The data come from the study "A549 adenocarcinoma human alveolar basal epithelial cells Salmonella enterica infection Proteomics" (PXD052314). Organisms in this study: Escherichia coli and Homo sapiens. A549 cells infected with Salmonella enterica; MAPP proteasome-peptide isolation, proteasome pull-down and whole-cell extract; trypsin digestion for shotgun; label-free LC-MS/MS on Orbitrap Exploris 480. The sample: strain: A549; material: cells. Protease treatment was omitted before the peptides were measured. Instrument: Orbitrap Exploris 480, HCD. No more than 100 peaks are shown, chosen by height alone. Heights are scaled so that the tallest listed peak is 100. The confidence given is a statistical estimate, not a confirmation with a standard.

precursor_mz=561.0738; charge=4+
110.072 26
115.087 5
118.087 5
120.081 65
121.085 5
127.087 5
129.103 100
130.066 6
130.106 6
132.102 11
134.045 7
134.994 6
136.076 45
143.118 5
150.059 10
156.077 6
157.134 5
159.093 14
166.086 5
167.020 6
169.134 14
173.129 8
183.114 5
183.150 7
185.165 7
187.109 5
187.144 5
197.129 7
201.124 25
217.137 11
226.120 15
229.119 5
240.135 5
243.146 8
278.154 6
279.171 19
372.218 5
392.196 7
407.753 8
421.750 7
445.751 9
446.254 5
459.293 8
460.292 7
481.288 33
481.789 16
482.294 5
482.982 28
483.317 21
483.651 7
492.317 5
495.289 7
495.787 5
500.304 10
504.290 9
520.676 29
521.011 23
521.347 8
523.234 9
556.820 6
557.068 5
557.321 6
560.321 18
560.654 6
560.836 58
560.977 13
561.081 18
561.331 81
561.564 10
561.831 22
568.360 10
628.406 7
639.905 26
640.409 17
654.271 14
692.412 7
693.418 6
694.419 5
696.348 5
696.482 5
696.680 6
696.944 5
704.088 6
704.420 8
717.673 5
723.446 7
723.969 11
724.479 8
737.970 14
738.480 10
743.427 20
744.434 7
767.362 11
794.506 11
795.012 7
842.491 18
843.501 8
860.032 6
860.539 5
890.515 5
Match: VLRQAIAERIKPVLMMNKM [almost certain]
Elemental formula: C98H177N29O24S3
Mass error: -1.0 ppm
Intensity explained: 15%
Cleavages seen: 9 of 18
From protein: Elongation factor 2 (EEF2, P13639)
Protein positions: 142-160
Protein's organism: Homo sapiens
Measured neutral mass: 2240.266 Da
Peaks accounted for: b11 2+ = 639.905, b11 2+ 13C = 640.409, y5 = 654.271, b13 2+ = 737.970, b14 2+ = 794.506, y6 = 767.362, y1 = 150.059, b5 = 568.360, y4 = 523.234, b12 3+ = 459.293, a2 = 185.165, y3 = 392.196, b14 2+ 13C = 795.012, parent-NH3 4+ 13C2 = 557.321, y2 = 278.154, parent-NH3 4+ = 556.820, b15 2+ = 860.032, b15 2+ 13C = 860.539, b13 3+ = 492.317, parent-NH3 4+ 13C = 557.068